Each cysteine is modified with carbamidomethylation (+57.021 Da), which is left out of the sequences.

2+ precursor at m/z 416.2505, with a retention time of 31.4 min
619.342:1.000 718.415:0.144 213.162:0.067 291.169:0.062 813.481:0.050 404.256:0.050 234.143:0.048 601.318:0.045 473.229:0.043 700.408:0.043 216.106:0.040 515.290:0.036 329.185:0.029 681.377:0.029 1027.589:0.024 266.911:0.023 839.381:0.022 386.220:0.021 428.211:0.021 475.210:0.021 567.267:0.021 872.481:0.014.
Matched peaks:
m/z 619.342: y6
m/z 718.415: y7
m/z 213.162: b2
m/z 291.169: y3
m/z 404.256: y4
m/z 234.143: y2
m/z 700.408: y7-H2O
m/z 515.290: y5-NH3
m/z 329.185: SQI internal
Candidate: LVSQIGSK (high, 99%)
Calculated monoisotopic mass: 830.4862 Da
Error: +0.3 ppm
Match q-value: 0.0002
Observed mass: 830.486 Da
Order not shown by the fragments: S3-Q4, S7-K8

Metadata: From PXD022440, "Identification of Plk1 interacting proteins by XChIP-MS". The specimen is from Xenopus laevis. Sample details: material: chromatin immunoprecipitate from sperm nuclei replicated in egg extract; extract: formaldehyde cross-linked chromatin immunoprecipitation, in-gel tryptic digest. Protease: trypsin. Mass spectrometer: TripleTOF 4600.